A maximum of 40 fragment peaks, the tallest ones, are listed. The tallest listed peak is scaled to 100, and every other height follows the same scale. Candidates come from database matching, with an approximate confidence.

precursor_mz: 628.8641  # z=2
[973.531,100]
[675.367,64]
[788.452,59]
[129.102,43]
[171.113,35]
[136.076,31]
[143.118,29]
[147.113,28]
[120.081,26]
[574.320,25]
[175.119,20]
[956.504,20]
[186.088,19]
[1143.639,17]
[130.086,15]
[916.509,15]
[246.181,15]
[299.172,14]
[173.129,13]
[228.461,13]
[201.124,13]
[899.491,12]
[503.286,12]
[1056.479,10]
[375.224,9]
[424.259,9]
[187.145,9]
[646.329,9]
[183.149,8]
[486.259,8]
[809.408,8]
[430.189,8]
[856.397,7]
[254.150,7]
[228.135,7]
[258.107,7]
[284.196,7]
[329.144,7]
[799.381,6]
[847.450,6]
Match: LGIGQLTAQEVK
How sure: almost certain
Alternative assignments: nothing close
Modifications: none | Share of listed intensity explained: 74% | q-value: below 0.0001 | Protein: LETM1 domain-containing protein 1 (LETMD1, Q6P1Q0) | Protein positions: 293-304 | Protein's organism: Homo sapiens | Neutral mass: 1255.714 Da | Order not fixed by the main ion series: none
What each peak is:
y9 973.53
y6 675.37
y7 788.45
y1-H2O 129.10
b2 171.11
a2 143.12
y1 147.11
y5 574.32
y9-NH3 956.50
int(GQ) 186.09
y11 1143.64
y1-NH3 130.09
y8 916.51
y2 246.18
int(IGQ) 299.17
y8-NH3 899.49
y4 503.29
y3 375.22
y4-NH3 486.26
int(GIG) 228.14
int(QE) 258.11
b3 284.20
int(AQE) 329.14

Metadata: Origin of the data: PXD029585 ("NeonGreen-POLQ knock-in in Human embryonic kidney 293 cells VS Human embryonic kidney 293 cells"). The sample is from Homo sapiens. Experimental condition: strain: HEK-293T; material: nuclear extract; extract: mNeonGreen-Trap immunoprecipitation. Protein cleavage by trypsin. Fragment spectra were generated by HCD and measured on Orbitrap Exploris 480.